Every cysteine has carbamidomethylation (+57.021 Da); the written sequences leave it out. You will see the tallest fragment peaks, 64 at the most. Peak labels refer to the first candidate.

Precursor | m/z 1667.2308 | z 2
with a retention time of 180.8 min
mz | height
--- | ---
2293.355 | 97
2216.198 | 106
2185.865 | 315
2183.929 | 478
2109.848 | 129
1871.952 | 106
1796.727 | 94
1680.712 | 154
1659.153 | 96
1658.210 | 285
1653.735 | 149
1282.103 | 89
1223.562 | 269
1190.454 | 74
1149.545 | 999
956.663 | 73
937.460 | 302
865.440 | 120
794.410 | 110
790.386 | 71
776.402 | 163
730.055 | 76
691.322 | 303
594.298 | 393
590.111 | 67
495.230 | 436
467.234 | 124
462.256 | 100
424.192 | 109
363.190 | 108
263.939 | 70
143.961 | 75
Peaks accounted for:
363.190 → y3
462.256 → y4
691.322 → y6
790.386 → y7
937.460 → y8
1149.545 → y10
1680.712 → y14
2109.848 → y19
424.192 → b5
495.230 → b6
594.298 → b7
794.410 → b9
865.440 → b10
1223.562 → b13
2183.929 → b22
776.402 → b9-H2O
467.234 → a6
1658.210 → precursor-NH3^2+
ID: ASAGHAVSIAQDDAGADDWETDPDFVNDVSEK at M+1 [probable, 90%]
Backbone bonds with an ion: 13 of 31
Protein match: Src substrate cortactin (CTTN, Q14247)
Protein positions: 4-35
Organism: Homo sapiens
Measured neutral mass: 3332.447 Da (M+1 peak)
Residues the ladder does not order: A1-H5, S8-I9, Q11-D13, A14-D18, W19-D22, P23-D24, N27-D28, S30-K32

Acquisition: Origin (species): Homo sapiens. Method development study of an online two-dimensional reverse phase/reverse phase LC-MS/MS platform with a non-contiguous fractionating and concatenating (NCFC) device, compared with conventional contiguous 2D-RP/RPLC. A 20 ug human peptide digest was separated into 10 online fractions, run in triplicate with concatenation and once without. The sample: fraction: 07. Enzyme: trypsin. Note that fragmentation was by HCD.